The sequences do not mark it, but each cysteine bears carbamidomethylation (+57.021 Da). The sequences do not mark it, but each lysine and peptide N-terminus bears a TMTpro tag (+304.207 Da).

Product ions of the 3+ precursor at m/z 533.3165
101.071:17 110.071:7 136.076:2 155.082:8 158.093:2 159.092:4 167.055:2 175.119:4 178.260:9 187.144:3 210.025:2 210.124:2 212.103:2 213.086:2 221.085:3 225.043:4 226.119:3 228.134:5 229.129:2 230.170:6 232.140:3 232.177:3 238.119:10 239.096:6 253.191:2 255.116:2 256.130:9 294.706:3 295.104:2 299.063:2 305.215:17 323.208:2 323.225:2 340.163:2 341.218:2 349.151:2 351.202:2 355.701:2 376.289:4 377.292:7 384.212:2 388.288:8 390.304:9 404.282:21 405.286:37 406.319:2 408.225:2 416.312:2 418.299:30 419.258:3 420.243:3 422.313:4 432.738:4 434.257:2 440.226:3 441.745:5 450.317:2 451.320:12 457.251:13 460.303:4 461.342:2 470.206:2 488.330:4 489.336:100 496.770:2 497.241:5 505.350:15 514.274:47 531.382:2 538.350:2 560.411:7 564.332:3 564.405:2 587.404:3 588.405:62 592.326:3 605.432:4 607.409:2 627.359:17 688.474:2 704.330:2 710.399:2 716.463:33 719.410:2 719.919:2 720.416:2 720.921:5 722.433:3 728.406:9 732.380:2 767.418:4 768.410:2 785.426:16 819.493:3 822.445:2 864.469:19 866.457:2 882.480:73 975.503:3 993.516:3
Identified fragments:
101.071,Q immonium
155.082,internal PG
158.093,y1-NH3
175.119,y1
226.119,internal QP
228.134,internal VQ
229.129,y4++
232.140,y2
238.119,internal PGT-H2O
256.130,internal PGT
305.215,intact tag
340.163,internal GPQG
355.701,y7-H2O++
384.212,y8-H2O++
390.304,a1
418.299,b1
432.738,y9-H2O++
440.226,y4-NH3
441.745,y9++
457.251,y4
461.342,a2
489.336,b2
496.770,y10-H2O++
514.274,y5
560.411,a3
588.405,b3
627.359,y6
710.399,y7-H2O
716.463,b4
728.406,y7
767.418,y8-H2O
785.426,y8
864.469,y9-H2O
882.480,y9
993.516,y10-NH3
Sequence: IAVQPGTLGPQGR (firm, 99%)
Mods: only the fixed ones
Calculated mass: 1596.9272 Da
Mass error: +0.3 ppm
Backbone bonds with an ion: 11 of 12
Organism: Mus musculus
Residues the ladder does not order: P10-Q11

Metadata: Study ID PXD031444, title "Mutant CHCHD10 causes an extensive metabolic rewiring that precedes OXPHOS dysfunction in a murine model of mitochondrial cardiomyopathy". Species: Mus musculus. Sample details: material: heart. Peptides were generated by digestion with trypsin. Spectra were recorded on Orbitrap Fusion Lumos using HCD fragmentation.